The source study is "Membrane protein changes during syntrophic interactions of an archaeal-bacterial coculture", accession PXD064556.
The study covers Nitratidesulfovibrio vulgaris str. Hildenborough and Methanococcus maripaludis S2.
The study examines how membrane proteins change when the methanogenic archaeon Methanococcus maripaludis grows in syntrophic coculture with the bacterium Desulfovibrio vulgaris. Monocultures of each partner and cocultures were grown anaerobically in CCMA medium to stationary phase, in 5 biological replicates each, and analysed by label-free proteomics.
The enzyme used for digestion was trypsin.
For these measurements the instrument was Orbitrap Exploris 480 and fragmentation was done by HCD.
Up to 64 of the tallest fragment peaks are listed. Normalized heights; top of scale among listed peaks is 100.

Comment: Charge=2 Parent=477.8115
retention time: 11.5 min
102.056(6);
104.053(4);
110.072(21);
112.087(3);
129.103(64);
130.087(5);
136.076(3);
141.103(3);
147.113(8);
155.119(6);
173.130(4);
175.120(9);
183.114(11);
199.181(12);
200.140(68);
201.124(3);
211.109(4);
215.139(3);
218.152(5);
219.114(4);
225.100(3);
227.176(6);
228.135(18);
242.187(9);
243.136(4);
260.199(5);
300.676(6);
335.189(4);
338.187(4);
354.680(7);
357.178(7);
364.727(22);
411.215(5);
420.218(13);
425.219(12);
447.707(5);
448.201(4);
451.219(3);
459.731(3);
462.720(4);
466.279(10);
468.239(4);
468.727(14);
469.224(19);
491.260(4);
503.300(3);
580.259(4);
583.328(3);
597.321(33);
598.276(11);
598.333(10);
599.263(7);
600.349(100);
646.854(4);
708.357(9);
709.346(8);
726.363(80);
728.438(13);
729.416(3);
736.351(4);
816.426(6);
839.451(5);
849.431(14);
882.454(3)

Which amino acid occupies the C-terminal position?
Arginine, i.e. R.

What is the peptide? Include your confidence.
ILKPGGTLR (0.95)

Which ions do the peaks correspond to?
600.349 y6+; 364.727 y7++; 728.438 y7+; 199.181 a2+; 175.120 y1+; 300.676 y6++; 227.176 b2+; 218.152 b4-NH3++; 112.087 immonium R-NH3; 503.300 y5+; 583.328 y6-NH3+
Likely also present: NLEMYRK (2+), giving 147.113 y1+; 228.135 b2+; 357.178 b3+; 466.279 y3+; 597.321 y4+; 726.363 y5+; 839.451 y6+